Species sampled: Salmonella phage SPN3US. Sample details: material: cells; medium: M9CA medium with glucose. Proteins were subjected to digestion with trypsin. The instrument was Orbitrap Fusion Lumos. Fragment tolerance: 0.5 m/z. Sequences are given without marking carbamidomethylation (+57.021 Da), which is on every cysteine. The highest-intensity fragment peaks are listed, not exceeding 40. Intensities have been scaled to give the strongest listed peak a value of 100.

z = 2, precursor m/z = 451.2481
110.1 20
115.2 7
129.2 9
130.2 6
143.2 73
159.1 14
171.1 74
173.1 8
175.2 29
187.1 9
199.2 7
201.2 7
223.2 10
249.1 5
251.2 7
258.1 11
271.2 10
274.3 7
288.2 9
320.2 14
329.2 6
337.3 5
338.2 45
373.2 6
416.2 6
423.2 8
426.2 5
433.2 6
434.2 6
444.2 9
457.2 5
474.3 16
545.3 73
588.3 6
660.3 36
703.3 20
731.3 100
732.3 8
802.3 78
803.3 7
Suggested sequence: VAADAWIR, probability 0.99
Mods: none | Calculated mass: 900.4818 Da | Mass error: -0.1 ppm | Share of listed intensity explained: 69% | Protein: SH3 fold domain-containing protein (SPN3US_0017, G5DEB0) | Location: 82-89 | Protein's organism: Salmonella phage | Precursor neutral mass: 900.482 Da | Order taken from the database: none
Peak identities: 175.2 [y1]; 288.2 [y2]; 474.3 [y3]; 545.3 [y4]; 660.3 [y5]; 731.3 [y6]; 802.3 [y7]; 171.1 [b2]; 271.2 [y2-NH3]; 457.2 [y3-NH3]; 143.2 [a2]; 329.2 [a4]; 159.1 [Imm-W]; 732.3 [y6 isotope]; 803.3 [y7 isotope]